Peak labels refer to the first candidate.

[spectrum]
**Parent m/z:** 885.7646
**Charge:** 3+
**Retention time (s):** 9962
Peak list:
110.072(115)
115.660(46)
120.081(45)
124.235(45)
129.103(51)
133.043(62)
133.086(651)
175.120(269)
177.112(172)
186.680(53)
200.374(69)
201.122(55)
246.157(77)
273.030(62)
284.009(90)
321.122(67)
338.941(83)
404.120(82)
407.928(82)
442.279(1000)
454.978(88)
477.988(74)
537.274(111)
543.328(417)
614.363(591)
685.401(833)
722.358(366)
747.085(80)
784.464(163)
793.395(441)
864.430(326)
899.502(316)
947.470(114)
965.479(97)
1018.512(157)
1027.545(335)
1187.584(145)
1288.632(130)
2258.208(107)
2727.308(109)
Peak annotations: 175.120 [y1], 246.157 [y2], 442.279 [y4], 543.328 [y5], 614.363 [y6], 685.401 [y7], 784.464 [y8], 899.502 [y9], 1027.545 [y10], 1187.584 [y11], 1288.632 [y12], 537.274 [b5], 722.358 [b7], 793.395 [b8], 864.430 [b9], 965.479 [b10], 947.470 [b10-H2O], 1018.512 [b11-H2O], 129.103 [a1], 404.120 [int. C(cam)QD], 110.072 [imm H], 133.043 [imm C(cam)]
Candidate sequences:
* (carb)-LHTAANAAATATETTC(cam)QDVAATPVAR, 99%
Modifications: carbamylation on the N-terminus and carbamidomethylation on C16
Molecular formula: C108H179N35O41S
Calculated monoisotopic mass: 2654.2718 Da
Share of listed intensity explained: 76%
Cleavages seen: 16 of 25
Protein match: Large ribosomal subunit protein mL65 (MRPS30, Q9NP92)
Organism: Homo sapiens

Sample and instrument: Taxon: Homo sapiens. Conditions of this sample: strain: HEK293T; material: cells; method: Q Exactive, data-dependent MS/MS. These are HCD spectra.